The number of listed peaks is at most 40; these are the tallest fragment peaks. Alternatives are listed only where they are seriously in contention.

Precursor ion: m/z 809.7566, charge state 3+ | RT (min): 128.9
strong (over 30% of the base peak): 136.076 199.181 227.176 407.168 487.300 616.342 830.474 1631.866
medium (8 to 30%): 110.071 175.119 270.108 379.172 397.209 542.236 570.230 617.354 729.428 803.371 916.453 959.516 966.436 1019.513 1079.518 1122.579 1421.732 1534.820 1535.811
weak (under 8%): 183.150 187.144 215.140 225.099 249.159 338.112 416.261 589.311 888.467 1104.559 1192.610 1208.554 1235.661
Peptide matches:
#1 ILYPGDHPLGELYETIEAQLR: 0.99
PTMs: none
Chemical formula: C111H171N27O34
Calculated monoisotopic mass: 2426.2482 Da
Intensity explained: 81%
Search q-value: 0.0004
Fragment assignments: 175.119 is y_1 +R, 416.261 is y_3 +QL, 616.342 is y_5 +EA, 729.428 is y_6 +I, 830.474 is y_7 +T, 959.516 is y_8 +E, 1122.579 is y_9 +Y, 1235.661 is y_10 +L, 1421.732 is y_12 +GE, 1534.820 is y_13 +L, 1631.866 is y_14 +P, 1019.513 is y_18^2, 227.176 is b_2 +IL, 487.300 is b_4 +YP, 1192.610 is b_11, 1104.559 is y_9-H2O, 199.181 is a_2, 187.144 is TI-CO internal, 215.140 is TI internal, 270.108 is PGD internal, 397.209 is PLGE internal, 407.168 is PGDH internal, 110.071 is imm. H, 136.076 is imm. Y, 1535.811 is y_13 isotope

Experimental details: Origin (species): Haloferax volcanii. The study maps the protein-protein interaction network of archaeal translation initiation factors and RNA polymerase subunits in Haloferax volcanii. N-terminally His6-tagged baits were overproduced in deletion or wild-type strains, affinity isolated under high salt, and co-isolated proteins identified by LC-MS/MS, with DHFR-overproducing and empty-vector strains as negative controls, in three biological replicates. The enzyme used for digestion was trypsin. The peptide ions were fragmented by HCD; the mass spectrometer was LTQ Orbitrap Velos.